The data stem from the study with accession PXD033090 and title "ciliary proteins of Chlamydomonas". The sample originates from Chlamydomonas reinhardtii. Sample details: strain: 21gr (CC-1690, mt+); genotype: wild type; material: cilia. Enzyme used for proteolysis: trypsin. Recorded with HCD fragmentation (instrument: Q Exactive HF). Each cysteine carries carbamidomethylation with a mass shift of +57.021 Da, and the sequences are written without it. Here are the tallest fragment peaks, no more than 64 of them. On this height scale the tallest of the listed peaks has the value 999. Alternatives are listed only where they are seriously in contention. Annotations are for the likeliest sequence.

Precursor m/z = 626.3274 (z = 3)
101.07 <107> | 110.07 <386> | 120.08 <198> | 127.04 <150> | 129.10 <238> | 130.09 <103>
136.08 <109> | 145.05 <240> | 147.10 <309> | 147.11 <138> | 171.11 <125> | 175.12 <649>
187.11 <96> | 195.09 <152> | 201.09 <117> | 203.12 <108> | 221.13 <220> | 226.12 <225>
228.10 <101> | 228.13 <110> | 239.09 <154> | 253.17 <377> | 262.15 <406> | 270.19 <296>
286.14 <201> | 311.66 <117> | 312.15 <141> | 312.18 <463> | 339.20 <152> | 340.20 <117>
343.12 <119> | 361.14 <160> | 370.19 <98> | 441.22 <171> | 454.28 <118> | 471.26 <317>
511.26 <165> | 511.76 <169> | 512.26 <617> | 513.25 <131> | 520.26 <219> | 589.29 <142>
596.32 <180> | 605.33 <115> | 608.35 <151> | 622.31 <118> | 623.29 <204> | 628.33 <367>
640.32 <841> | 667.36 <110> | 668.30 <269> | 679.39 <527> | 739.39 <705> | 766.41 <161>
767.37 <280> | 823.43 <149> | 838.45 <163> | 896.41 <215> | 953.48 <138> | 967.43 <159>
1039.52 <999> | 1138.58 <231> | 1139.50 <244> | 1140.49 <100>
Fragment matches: y1 +R = 175.12, y2 +H = 312.18, y3 +E = 441.22, y4 +A = 512.26, y5 +Q = 640.32, y6 +V = 739.39, y6^2 = 370.19, y7 +V = 838.45, y8 +D = 953.48, b2 +LR = 270.19, b4 +PS = 454.28, b6 +PG = 608.35, b7 +A = 679.39, b7^2 = 340.20, b8 +S = 766.41, b9 +G = 823.43, b11 +TD = 1039.52, b11^2 = 520.26, b12 +V = 1138.58, y5-18 = 622.31, y5-17 = 623.29, y5-18^2 = 311.66, y5-17^2 = 312.15, b2-17 = 253.17, b11-18^2 = 511.26, b11-17^2 = 511.76, int(AE) = 201.09, int(PGA) = 226.12, int(VQ) = 228.13, int(SGTD) = 361.14, Q immonium = 101.07, H immonium = 110.07
Possible sequences:
1. LRPSPGASGTDVVQAEHR [0.99]
Formula: C78H129N27O27; Monoisotopic mass: 1875.9551 Da; Precursor error: +2.8 ppm; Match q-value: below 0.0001; Protein: Kinesin motor domain-containing protein (CHLRE_12g546100v5, A0A2K3D6I6); Neutral mass: 1875.960 Da; Order taken from the database: L1-R2, P3-S4, P5-G6
Apparently also in the isolation window: IGDAEVQYDSR (2+), giving b2 = 171.11, y2 = 262.15, b3 = 286.14, y5 = 668.30, y6 = 767.37, y10 = 1139.50